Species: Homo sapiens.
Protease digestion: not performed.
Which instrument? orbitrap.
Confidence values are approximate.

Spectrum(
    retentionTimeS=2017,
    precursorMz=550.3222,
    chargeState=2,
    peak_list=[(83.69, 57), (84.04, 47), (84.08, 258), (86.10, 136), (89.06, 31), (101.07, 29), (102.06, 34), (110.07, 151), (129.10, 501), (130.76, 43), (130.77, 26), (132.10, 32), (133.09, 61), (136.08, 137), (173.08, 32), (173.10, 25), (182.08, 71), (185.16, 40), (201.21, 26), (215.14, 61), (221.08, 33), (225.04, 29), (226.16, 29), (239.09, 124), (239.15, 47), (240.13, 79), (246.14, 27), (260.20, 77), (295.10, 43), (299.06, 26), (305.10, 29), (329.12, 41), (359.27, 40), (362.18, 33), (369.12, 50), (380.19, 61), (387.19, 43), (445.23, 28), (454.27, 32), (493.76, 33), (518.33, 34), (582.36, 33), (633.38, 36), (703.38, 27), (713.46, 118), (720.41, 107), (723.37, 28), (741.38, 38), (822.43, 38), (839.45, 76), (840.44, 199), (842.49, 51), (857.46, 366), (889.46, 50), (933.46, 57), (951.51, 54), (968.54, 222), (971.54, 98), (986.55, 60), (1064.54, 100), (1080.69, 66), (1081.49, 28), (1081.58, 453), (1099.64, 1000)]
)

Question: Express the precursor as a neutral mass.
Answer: It is 1098.630 Da, since (m/z − 1.00728) × 2 gives that value.

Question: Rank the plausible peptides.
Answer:
1. KEEPKEVKL: almost certain, 99%

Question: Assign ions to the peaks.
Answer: 84.04 (imm E-H2O), 84.08 (imm K-NH3), 86.10 (imm L/I), 102.06 (imm E), 132.10 (y1), 240.13 (b2-H2O), 260.20 (y2), 359.27 (y3), 362.18 (b6-H2O²⁺), 387.19 (b3), 454.27 (internal PKEV), 582.36 (internal PKEVK), 713.46 (y6), 723.37 (b6-H2O), 741.38 (b6), 822.43 (b7-H2O), 840.44 (b7), 842.49 (y7), 951.51 (b8-NH3), 968.54 (b8), 971.54 (y8), 1099.64 (prec)